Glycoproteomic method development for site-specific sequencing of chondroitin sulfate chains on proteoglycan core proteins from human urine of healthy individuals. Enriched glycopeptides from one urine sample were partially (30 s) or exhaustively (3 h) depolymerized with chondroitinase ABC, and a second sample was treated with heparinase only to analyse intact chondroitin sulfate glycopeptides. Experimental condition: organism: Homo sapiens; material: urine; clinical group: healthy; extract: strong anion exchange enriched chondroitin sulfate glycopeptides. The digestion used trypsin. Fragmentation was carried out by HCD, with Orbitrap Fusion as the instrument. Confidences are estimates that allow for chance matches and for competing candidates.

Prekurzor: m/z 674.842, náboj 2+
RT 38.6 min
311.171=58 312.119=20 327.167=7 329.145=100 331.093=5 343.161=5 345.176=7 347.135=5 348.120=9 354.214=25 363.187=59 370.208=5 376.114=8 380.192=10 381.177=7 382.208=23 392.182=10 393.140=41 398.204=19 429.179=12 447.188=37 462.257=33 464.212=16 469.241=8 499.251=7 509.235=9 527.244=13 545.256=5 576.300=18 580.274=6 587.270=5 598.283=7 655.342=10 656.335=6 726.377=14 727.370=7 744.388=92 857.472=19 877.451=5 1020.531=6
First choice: VNDYIAPNVSEK
Reliability: 99%
Molecular formula: C59H93N15O21; Calculated monoisotopic mass: 1347.6670 Da; Matched intensity: 72%; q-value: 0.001
Fragment matches: y3 = 363.187 | y4 = 462.257 | y5 = 576.300 | y7 = 744.388 | y8 = 857.472 | y9 = 1020.531 | b3 = 329.145 | y3-H2O = 345.176 | y6-H2O = 655.342 | y7-H2O = 726.377 | b3-NH3 = 312.119 | internal PNV = 311.171 | internal APNV = 382.208 | internal DYI = 392.182 | internal NDY = 393.140 | internal PNVS = 398.204 | internal PNVSE = 527.244